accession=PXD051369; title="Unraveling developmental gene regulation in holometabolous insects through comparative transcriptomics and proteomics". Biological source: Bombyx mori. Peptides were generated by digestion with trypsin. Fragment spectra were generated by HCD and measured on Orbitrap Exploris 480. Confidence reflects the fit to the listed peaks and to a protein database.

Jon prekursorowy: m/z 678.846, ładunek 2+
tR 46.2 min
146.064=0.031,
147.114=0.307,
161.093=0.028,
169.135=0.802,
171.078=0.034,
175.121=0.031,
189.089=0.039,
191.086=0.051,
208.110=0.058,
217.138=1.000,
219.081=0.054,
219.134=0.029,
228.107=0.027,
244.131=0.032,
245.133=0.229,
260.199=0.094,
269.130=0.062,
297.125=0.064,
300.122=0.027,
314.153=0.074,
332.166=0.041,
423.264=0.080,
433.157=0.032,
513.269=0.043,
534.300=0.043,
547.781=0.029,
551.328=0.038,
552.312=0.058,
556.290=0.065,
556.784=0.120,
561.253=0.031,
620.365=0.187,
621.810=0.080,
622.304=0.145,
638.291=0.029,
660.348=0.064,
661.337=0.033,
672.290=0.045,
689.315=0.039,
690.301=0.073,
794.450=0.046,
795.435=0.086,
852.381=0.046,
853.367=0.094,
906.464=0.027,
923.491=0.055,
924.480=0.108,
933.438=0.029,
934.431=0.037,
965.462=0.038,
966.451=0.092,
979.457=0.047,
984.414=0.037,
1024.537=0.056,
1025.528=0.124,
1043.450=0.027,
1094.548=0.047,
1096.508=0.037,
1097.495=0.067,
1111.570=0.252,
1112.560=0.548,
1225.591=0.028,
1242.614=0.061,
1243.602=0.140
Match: IMSTEDKQ[Deamidated]YLK
Certainty: probable, 95%
Other candidates: n/a
Modified residues: deamidation on Q8
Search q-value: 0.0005
Observed mass: 1355.677 Da
Explained peaks: 147.114 [y(1) +K]; 260.199 [y(2) +L]; 423.264 [y(3) +Y]; 552.312 [y(4) +Q[Deamidated]]; 795.435 [y(6) +DK]; 924.480 [y(7) +E]; 1025.528 [y(8) +T]; 513.269 [y(8)^2]; 1112.560 [y(9) +S]; 556.784 [y(9)^2]; 1243.602 [y(10) +M]; 622.304 [y(10)^2]; 245.133 [b(2) +IM]; 332.166 [b(3) +S]; 934.431 [b(8)]; 1097.495 [b(9) +Y]; 534.300 [y(4)-H2O]; 906.464 [y(7)-H2O]; 1094.548 [y(9)-H2O]; 547.781 [y(9)-H2O^2]; 1225.591 [y(10)-H2O]; 314.153 [b(3)-H2O]; 217.138 [a(2)]; 161.093 [internal ST-CO]; 171.078 [internal ST-H2O]; 189.089 [internal ST]; 191.086 [internal MS-CO]; 219.081 [internal MS]; 244.131 [internal DK]